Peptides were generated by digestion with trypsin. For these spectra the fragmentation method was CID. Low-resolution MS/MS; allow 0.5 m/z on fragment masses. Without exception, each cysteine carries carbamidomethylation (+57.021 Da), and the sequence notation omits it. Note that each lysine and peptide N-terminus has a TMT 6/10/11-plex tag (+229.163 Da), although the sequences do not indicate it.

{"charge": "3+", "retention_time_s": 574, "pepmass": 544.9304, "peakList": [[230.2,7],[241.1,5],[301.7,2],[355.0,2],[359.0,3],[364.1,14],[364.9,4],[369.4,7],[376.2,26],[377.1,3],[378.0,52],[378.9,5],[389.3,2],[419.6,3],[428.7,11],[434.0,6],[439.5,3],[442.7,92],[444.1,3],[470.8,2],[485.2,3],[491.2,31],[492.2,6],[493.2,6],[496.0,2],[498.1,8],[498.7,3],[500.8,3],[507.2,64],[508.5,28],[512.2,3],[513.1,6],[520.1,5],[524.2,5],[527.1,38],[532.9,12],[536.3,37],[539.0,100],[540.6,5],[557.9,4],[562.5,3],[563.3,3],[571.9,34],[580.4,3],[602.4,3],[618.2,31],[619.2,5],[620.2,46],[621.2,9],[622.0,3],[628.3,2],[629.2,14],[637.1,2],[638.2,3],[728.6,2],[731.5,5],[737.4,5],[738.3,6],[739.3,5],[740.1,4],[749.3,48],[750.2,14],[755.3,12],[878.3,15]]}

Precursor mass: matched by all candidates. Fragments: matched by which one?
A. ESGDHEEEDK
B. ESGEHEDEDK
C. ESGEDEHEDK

Chosen: A (ESGDHEEEDK). For the b and y ions, the match counts are 16 for A, 9 for B and 11 for C.

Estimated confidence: high
Peak annotations:
539.0 prec-H2O 3+
442.7 b6 2+
507.2 b7 2+
378.0 b5 2+
749.3 y4
620.2 y3
571.9 b8 2+
491.2 y2
618.2 b4
508.5 y6 2+
376.2 y1
878.3 y5
629.2 b9 2+
750.2 y4 iso1
755.3 b5
621.2 y3 iso1
498.1 b7-H2O 2+
492.2 y2 iso1
619.2 b4 iso1
485.2 b3-H2O
359.0 b1
377.1 y1 iso1